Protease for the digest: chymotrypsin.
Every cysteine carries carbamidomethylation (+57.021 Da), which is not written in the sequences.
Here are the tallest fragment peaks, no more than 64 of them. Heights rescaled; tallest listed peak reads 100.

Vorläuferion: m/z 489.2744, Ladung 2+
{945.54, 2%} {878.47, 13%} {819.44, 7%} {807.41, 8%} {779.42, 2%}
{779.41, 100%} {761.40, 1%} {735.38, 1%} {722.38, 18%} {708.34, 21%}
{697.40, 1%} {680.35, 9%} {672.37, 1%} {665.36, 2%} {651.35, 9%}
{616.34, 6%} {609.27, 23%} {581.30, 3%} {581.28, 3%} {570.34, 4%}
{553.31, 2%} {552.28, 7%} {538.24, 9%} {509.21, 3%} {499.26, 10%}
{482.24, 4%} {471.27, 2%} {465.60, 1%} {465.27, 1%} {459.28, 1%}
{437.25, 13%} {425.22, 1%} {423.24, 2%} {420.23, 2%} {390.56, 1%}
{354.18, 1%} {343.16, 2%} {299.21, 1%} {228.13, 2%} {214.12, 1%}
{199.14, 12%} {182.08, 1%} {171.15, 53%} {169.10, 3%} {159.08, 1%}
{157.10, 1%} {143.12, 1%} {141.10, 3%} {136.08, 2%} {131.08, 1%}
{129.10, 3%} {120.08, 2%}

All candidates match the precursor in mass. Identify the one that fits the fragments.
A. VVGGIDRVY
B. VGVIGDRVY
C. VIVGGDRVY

A, namely VVGGIDRVY.

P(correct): 99%
Marked peaks: {"internal VG-CO": 129.10, "imm Y": 136.08, "internal VG": 157.10, "a2": 171.15, "y1": 182.08, "b2": 199.14, "internal VGG": 214.12, "internal GGI": 228.13, "internal GGID": 343.16, "y3-NH3": 420.23, "y3": 437.25, "y4": 552.28, "y5": 665.36, "b7": 697.40, "y6": 722.38, "y7-H2O": 761.40, "y7": 779.41, "y8": 878.47}